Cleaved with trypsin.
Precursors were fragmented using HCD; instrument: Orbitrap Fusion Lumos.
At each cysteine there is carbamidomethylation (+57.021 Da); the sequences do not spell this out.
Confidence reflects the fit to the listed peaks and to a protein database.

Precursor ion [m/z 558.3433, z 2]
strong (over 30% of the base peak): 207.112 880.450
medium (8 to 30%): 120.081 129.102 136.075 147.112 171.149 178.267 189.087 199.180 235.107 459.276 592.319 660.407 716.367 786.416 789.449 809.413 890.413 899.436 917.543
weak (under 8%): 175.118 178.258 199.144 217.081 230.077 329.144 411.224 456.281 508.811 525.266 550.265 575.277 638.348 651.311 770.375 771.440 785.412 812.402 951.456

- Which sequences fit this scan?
  VVKEPLGFVK (99%)

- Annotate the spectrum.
  120.081 immonium F, 129.102 y1-H2O+, 147.112 y1+, 171.149 a2+, 199.144 b2+, 456.281 b4+, 459.276 y8++, 508.811 y9++, 660.407 y6+, 771.440 y7-H2O+, 789.449 y7+, 917.543 y8+
Looks chimeric with: SFAGNLNTYK [z=2] - 235.107 b2+, 411.224 y3+, 525.266 y4+, 638.348 y5+, 809.413 y7+, 880.450 y8+